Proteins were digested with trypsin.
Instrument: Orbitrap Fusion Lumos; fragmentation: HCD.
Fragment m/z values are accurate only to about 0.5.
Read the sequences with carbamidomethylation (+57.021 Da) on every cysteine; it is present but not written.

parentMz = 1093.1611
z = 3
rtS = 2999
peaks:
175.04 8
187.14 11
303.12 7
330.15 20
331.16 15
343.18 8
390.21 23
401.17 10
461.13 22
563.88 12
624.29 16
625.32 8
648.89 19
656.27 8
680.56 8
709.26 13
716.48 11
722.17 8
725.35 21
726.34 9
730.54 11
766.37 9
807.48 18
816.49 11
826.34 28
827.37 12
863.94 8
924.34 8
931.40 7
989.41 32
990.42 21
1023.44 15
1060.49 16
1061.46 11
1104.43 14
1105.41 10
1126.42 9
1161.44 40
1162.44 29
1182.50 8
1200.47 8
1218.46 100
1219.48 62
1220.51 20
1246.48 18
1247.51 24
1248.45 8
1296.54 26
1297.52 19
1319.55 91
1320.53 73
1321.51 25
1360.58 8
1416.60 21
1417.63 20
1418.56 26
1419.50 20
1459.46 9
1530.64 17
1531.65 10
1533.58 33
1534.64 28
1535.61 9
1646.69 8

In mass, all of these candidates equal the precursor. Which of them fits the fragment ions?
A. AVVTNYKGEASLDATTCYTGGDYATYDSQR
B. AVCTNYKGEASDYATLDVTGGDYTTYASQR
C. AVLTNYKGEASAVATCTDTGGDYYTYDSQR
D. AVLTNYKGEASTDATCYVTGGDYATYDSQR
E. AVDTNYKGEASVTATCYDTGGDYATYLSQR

Option B. Counting the matched b and y ions gives 6 for A, 24 for B, 3 for C, 6 for D and 4 for E.

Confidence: 99%
Identified fragments: [(175.04, "y(1)+"), (390.21, "y(3)+"), (461.13, "y(4)+"), (624.29, "y(5)+"), (625.32, "y(5)+ isotope"), (648.89, "b(12)++"), (709.26, "b(6)+"), (725.35, "y(6)+"), (726.34, "y(6)+ isotope"), (730.54, "b(13)++"), (807.48, "b(15)-H2O++"), (816.49, "b(15)++"), (826.34, "y(7)+"), (827.37, "y(7)+ isotope"), (863.94, "b(16)-H2O++"), (989.41, "y(8)+"), (990.42, "y(8)+ isotope"), (1023.44, "b(9)+"), (1104.43, "y(9)+"), (1105.41, "y(9)+ isotope"), (1161.44, "y(10)+"), (1162.44, "y(10)+ isotope"), (1200.47, "y(11)-H2O+"), (1218.46, "y(11)+"), (1219.48, "y(11)+ isotope"), (1296.54, "b(12)+"), (1297.52, "b(12)+ isotope"), (1319.55, "y(12)+"), (1320.53, "y(12)+ isotope"), (1418.56, "y(13)+"), (1419.50, "y(13)+ isotope"), (1459.46, "b(13)+"), (1530.64, "b(14)+"), (1531.65, "b(14)+ isotope"), (1533.58, "y(14)+"), (1534.64, "y(14)+ isotope"), (1646.69, "y(15)+")]